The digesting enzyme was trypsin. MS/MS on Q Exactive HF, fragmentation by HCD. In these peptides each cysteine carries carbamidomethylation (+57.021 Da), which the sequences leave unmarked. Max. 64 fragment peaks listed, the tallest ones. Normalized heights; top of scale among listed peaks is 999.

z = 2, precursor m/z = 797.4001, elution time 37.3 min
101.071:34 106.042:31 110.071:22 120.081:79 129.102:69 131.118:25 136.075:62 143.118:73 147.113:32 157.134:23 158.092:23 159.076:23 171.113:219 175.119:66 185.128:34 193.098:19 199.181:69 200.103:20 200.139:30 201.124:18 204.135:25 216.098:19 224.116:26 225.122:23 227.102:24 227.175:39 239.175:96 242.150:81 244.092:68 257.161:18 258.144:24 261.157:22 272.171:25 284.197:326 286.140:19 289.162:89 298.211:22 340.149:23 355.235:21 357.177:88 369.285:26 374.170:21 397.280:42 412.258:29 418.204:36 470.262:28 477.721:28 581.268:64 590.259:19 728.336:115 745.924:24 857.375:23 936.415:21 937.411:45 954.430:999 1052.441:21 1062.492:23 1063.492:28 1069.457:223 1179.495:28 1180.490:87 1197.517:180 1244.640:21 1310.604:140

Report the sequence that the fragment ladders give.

For precursor m/z 797.4001 and charge 2+: neutral mass 1592.786 Da.

With water plus a proton (19.018) as the starting point, the y ladder from the C-terminus reads:
y1 175.119: +156.101 = R
y2 289.162: +114.043 = N
y3 418.204: +129.042 = E
y4 581.268: +163.064 = Y
y5 728.336: +147.068 = F
y6 857.375: +129.039 = E
y7 954.430: +97.055 = P
y8 1069.457: +115.027 = D
y9 1197.517: +128.060 = Q
y10 1310.604: +113.087 = L/I
Step from the last y ion to MH+: 283.19 = unidentified residues

b ions in order from the N-terminus, measured from a proton (1.007):
b2 171.113: +170.106 = a gap that may be A + V, or G + L/I (this step gives no order)
b3 284.197: +113.084 = L/I
b4 397.280: +113.083 = L/I

That gives <170.106>LLQDPEFYENR; these steps do not settle the rest. Each L may be isoleucine.

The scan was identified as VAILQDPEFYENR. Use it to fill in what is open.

The gap of 170.106 is VA, calculated 170.106.
Its calculated mass is 1592.783 Da, and the precursor gives 1592.786.

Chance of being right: 99%
Peak assignments: 175.119 is y(1), 289.162 is y(2), 418.204 is y(3), 581.268 is y(4), 728.336 is y(5), 857.375 is y(6), 954.430 is y(7), 477.721 is y(7)++, 1069.457 is y(8), 1197.517 is y(9), 1310.604 is y(10), 171.113 is b(2), 284.197 is b(3), 397.280 is b(4), 158.092 is y(1)-NH3, 936.415 is y(7)-H2O, 937.411 is y(7)-NH3, 1052.441 is y(8)-NH3, 1180.490 is y(9)-NH3, 590.259 is y(9)-H2O++, 143.118 is a(2), 369.285 is a(4), 157.134 is internal AI-CO, 185.128 is internal AI, 199.181 is internal IL-CO, 216.098 is internal QD-CO, 227.102 is internal PE, 227.175 is internal IL, 242.150 is internal LQ, 244.092 is internal QD, 298.211 is internal AIL, 355.235 is internal ILQ, 357.177 is internal LQD, 374.170 is internal PEF, 470.262 is internal ILQD, 101.071 is immonium Q, 120.081 is immonium F, 136.075 is immonium Y